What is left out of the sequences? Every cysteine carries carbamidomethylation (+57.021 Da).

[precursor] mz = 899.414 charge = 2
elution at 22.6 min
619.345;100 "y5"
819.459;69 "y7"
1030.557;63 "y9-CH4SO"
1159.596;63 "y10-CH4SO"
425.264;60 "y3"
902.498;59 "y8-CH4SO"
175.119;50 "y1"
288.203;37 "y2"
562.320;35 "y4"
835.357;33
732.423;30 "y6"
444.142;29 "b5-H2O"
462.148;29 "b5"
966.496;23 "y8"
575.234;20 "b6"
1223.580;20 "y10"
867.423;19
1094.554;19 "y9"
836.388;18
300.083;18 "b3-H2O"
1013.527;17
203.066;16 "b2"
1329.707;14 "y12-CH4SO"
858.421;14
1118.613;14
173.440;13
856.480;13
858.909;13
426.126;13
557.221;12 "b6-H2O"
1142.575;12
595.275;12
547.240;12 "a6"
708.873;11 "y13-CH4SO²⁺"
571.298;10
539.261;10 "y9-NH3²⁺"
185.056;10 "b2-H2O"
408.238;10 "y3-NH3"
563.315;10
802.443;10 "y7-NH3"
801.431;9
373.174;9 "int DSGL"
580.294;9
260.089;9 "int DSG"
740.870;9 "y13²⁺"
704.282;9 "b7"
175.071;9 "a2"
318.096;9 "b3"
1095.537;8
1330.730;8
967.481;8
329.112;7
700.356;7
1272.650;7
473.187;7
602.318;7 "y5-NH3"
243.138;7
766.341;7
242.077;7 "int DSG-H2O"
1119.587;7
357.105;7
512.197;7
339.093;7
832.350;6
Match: DSDSGLEQM[Oxidation]SIGHHIR
Est. probability: 99%
PTMs: oxidation on M9
Chemical formula: C72H116N24O28S
Theoretical neutral mass: 1796.8112 Da
Share of listed intensity explained: 73%
Bonds covered: 13 of 15

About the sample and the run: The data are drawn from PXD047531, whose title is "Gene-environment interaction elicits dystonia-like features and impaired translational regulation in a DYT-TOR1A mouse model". The analysed material came from Mus musculus. Tissue lysed in RIPA buffer, acetone precipitated, reduced and alkylated, separated by SDS-PAGE, each lane cut into 15 slices and digested in-gel with trypsin; nanoLC-MS/MS on Orbitrap Fusion, 30 min C18 gradient, HCD, data-dependent label-free acquisition. Sample details: material: cerebral cortex; treatment: naive (no nerve injury); fraction: 5. Proteins were digested with trypsin. Spectra from Orbitrap Fusion, fragmentation method HCD.